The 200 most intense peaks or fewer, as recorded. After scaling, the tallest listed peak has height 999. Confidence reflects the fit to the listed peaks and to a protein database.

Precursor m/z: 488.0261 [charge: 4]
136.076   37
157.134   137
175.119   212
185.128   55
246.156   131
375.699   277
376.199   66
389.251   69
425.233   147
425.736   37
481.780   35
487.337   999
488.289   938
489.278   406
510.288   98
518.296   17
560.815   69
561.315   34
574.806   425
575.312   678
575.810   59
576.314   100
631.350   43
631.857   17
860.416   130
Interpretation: LREDVHVLGELLGETIR [0.99]
Molecular formula: C85H145N25O27; Error: +0.6 ppm; Cleavages seen: 10 of 16; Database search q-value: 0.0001; Organism: Pseudomonas putida; Measured neutral mass: 1948.075 Da; Residues the ladder does not order: L1-H6, T15-I16
Marked peaks: y5 at 575.312, b10²⁺ at 574.806, b6²⁺ at 375.699, y1 at 175.119, b7²⁺ at 425.233, y5 13C at 576.314, b9²⁺ at 510.288, y3 at 389.251, b6²⁺ 13C at 376.199, b11²⁺ at 631.350, b7²⁺ 13C at 425.736, b8²⁺ at 481.780, y4 at 518.296, b11²⁺ 13C at 631.857

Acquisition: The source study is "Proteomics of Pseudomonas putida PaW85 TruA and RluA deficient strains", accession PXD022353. Taxonomy: Pseudomonas putida KT2440. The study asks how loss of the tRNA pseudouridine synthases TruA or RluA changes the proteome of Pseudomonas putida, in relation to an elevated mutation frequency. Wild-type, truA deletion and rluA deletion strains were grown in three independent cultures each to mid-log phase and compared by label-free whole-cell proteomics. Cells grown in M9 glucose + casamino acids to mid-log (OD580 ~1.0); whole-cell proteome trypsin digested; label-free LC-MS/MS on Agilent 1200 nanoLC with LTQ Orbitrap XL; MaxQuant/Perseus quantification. The sample: strain: PaW85 (KT2440 isogenic); material: whole cells; genotype: wild type; medium: M9 glucose + casamino acids; time: mid-log phase. Proteolysis: trypsin. Instrument: LTQ Orbitrap XL.